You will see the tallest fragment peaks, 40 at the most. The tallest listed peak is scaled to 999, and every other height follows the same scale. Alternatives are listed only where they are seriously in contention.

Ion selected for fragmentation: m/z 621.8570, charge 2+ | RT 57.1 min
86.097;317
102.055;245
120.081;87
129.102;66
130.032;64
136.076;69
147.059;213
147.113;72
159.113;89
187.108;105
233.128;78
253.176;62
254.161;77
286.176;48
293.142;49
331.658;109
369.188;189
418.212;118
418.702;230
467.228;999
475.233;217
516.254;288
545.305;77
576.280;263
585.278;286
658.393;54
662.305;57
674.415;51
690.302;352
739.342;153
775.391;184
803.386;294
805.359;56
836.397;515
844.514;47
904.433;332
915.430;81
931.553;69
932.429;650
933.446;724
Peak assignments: y1 +K 147.11; y6 545.31; y7 +L 658.39; b2 +SV 187.11; b3 +V 286.18; y1-H2O 129.10; a2 159.11; imm L/I 86.10; imm E 102.06
Peptide: SVVAEVLGAQAAK, probability 90%
Bond coverage: 5 of 12; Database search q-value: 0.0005; Protein: All0748 (Esi_0100_0070, D8LCB7); Organism: Ectocarpus siliculosus; Order not shown by the fragments: S1-V2, A4-V6, G8-A12

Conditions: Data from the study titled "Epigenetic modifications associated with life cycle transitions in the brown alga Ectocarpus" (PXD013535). Source organism: Ectocarpus siliculosus. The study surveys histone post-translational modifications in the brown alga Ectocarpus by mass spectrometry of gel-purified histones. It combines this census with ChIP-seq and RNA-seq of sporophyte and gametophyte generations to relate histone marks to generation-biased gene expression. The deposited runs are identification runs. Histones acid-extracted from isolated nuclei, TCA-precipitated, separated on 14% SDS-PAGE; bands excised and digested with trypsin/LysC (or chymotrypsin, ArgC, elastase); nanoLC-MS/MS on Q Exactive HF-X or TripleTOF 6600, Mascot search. Recorded for this sample: strain: Ec32; material: histones from isolated nuclei; extract: acid-extracted histones, SDS-PAGE gel band, protease digest. Digestion: trypsin. Peptides were fragmented with HCD and the spectra were recorded on Q Exactive HF-X.